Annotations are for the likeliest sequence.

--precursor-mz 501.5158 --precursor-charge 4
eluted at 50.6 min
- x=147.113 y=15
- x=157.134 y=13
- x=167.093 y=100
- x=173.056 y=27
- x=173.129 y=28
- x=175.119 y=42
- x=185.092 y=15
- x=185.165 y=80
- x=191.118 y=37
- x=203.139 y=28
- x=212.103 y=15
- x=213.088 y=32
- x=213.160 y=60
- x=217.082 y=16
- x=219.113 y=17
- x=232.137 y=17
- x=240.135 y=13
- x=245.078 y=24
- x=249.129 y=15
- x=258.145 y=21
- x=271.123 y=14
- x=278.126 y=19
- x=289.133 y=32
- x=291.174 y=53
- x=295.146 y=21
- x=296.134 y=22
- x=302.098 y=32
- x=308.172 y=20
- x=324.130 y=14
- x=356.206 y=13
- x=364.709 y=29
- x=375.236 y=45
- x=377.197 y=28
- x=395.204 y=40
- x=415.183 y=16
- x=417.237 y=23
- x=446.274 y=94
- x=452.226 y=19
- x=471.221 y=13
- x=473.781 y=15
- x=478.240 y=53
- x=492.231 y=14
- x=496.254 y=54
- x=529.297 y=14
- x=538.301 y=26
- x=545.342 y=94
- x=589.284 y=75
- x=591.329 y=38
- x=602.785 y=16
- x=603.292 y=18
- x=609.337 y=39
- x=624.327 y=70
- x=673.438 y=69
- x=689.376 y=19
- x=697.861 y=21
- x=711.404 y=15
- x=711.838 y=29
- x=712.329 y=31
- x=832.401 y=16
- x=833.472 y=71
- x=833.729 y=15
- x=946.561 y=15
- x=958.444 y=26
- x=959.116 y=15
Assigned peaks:
- 175.119: y1
- 375.236: y3
- 446.274: y4
- 545.342: y5
- 673.438: y6
- 833.472: y7
- 417.237: y7++
- 946.561: y8
- 473.781: y8++
- 538.301: y9++
- 624.327: y11++
- 697.861: y12++
- 258.145: b2
- 395.204: b3
- 496.254: b4
- 609.337: b5
- 529.297: y9-H2O++
- 240.135: b2-H2O
- 377.197: b3-H2O
- 478.240: b4-H2O
- 591.329: b5-H2O
- 173.056: int. GD
- 217.082: int. DE-CO
- 245.078: int. DE
- 289.133: int. C[+57.0215]K
- 302.098: int. GDE
- 415.183: int. GDEL
Leading candidate: [+57.0215]-SLHTLFGDELC[+57.0215]KVASLR
Confidence: low
Competing matches: SLH[+57.0215]TLFGDELC[+57.0215]KVASLR, very low

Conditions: Organism(s): Bos taurus. Recorded for this sample: material: commercial serum albumin preparation; commercial source: VWR; extract: reduced, carbamidomethylated, trypsin digest. Cleaved with trypsin. Which instrument and fragmentation? Q Exactive and HCD.